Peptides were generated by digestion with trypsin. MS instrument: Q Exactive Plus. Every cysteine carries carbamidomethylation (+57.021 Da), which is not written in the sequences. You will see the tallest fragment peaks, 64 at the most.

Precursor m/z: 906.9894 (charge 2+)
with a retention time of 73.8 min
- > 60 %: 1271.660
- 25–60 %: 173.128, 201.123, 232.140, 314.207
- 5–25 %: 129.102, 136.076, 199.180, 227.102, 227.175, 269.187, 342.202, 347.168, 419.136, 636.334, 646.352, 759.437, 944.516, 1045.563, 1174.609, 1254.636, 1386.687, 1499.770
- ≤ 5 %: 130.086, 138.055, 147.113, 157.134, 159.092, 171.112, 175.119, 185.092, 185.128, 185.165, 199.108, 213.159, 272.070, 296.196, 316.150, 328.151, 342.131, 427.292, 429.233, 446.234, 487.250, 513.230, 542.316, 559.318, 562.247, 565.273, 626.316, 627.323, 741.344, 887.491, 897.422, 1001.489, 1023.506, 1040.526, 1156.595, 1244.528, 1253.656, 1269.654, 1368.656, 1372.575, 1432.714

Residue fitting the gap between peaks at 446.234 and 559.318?
The gap equals 113.084 and corresponds to leucine or isoleucine (L/I), which has a residue mass of 113.084.

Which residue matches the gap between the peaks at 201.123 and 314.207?
Here the gap is 113.084, a match for leucine or isoleucine (L/I) with its residue mass of 113.084.

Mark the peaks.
{"a2": 173.128, "y1": 175.119, "LV-CO internal": 185.165, "PE-CO internal": 199.108, "LL-CO internal": 199.180, "b2": 201.123, "LV internal": 213.159, "PE internal": 227.102, "LL internal": 227.175, "y2": 232.140, "b3-H2O": 296.196, "b3": 314.207, "PET internal": 328.151, "DPE internal": 342.131, "LLD internal": 342.202, "y3": 347.168, "b4": 427.292, "y4": 446.234, "PETGQ internal": 513.230, "b5": 542.316, "y5": 559.318, "PETGQL internal": 626.316, "y12-H2O^2+": 627.323, "y12^2+": 636.334, "y6": 646.352, "y7": 759.437, "y8": 887.491, "y9": 944.516, "y10": 1045.563, "y11-H2O": 1156.595, "y11": 1174.609, "y12-H2O": 1253.656, "y12": 1271.660, "y13": 1386.687, "y14": 1499.770}

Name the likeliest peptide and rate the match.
{"SLLLDPETGQLSLVDGR": 0.99}

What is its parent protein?
Phospholipase B domain containing 2 (PLBD2, A0AC11BU50), residues 63 to 79 (shared; other genes: 1).

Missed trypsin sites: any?
None were missed.